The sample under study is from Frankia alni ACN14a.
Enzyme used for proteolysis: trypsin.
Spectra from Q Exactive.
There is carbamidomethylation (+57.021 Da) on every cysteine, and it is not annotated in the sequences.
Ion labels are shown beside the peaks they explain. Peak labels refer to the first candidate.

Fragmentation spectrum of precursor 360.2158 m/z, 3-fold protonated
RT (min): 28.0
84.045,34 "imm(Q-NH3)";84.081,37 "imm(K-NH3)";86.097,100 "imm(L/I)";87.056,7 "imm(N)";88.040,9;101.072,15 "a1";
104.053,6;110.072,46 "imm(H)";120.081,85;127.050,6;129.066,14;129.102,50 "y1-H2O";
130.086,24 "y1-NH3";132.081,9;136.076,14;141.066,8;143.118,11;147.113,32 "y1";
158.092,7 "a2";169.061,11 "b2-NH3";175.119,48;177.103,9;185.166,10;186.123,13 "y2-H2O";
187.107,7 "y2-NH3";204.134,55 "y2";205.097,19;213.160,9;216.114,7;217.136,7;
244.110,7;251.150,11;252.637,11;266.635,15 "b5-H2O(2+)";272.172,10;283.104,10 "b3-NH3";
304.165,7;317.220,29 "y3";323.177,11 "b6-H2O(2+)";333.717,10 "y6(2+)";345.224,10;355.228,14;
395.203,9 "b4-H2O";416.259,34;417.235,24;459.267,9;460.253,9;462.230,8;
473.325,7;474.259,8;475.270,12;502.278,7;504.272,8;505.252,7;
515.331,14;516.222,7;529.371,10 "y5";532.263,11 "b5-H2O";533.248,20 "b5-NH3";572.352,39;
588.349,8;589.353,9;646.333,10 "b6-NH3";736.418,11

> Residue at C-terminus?
Lysine (K)

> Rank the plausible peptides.
QGNLHIVIGK, probability 99%

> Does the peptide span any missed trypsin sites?
No missed sites.

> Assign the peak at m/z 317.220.
The signal at m/z 317.220 corresponds to y3, namely the last 3 residues (IGK), charge 1+.